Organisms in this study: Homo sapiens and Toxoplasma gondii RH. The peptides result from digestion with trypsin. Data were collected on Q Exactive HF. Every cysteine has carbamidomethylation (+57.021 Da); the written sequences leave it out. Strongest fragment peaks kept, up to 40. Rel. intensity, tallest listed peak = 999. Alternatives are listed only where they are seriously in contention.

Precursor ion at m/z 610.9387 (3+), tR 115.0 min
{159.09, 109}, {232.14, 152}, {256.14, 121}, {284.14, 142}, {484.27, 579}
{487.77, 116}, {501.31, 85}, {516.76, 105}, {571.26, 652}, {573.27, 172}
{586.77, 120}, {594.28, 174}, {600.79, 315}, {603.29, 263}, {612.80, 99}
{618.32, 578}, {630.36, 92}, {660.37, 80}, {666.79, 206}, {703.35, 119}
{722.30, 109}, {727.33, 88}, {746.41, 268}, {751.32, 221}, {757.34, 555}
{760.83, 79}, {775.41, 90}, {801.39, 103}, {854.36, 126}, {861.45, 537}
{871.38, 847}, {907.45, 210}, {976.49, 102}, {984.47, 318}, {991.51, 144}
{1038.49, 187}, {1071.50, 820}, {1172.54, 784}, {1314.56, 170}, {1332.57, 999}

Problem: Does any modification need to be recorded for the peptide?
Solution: No, nothing to report.

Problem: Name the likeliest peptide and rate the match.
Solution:
1. SGAPWCTSLNWSHDGR: 99%

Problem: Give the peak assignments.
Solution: {"159.09": "imm(W)", "232.14": "y2", "256.14": "internal PW-CO", "284.14": "internal PW", "571.26": "y5", "586.77": "y10(2+)", "666.79": "y11(2+)", "751.32": "y12-NH3(2+)", "757.34": "y6", "854.36": "y7-NH3", "871.38": "y7", "984.47": "y8", "1071.50": "y9", "1172.54": "y10", "1314.56": "y11-H2O", "1332.57": "y11"}

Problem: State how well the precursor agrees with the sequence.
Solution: Calculation gives m/z 610.9374, hence an error of +2.1 ppm.

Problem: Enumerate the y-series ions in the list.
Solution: y2, y5, y6, y7, y8, y9, y10 and y11.

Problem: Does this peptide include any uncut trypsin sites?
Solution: None present.

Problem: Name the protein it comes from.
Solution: Guanine nucleotide-binding protein (BN1205_037410, A0A0F7VB49, Toxoplasma gondii), residues 283 to 298.